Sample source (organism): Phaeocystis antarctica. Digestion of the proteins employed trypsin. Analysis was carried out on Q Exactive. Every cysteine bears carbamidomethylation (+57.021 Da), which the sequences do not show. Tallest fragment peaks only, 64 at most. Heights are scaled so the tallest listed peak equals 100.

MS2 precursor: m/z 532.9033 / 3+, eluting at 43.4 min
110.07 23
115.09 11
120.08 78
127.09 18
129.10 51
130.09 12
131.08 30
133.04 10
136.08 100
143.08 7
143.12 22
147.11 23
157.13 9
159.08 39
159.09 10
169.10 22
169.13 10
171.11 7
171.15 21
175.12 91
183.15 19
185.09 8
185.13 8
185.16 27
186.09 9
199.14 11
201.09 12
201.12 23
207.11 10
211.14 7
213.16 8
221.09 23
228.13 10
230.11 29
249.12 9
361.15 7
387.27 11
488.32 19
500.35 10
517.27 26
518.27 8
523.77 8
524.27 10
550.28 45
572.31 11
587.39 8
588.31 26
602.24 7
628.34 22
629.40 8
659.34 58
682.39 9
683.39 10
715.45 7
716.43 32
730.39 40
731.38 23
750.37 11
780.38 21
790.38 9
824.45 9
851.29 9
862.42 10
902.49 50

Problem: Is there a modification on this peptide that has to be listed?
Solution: The answer is no.

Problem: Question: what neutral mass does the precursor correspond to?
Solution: Subtract 1.00728 from the m/z and multiply the result by 3: 1595.688 Da.

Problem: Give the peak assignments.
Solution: {"175.12": "y1", "517.27": "y4", "588.31": "y5", "659.34": "y6", "730.39": "y7", "159.08": "b2", "230.11": "b3", "361.15": "b4", "131.08": "a2", "133.04": "imm(C(cam))"}

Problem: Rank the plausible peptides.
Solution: SAAMCSQMAAANLDR (confidence 0.99)

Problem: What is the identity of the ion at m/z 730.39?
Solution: The peak at m/z 730.39 is the ion y7, which here means the last 7 residues (AAANLDR), charge 1+.

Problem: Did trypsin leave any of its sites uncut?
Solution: No.

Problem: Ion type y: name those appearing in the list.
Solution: y1, y4, y5, y6 and y7.

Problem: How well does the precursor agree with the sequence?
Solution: Calc. m/z 532.9024, error +1.7 ppm.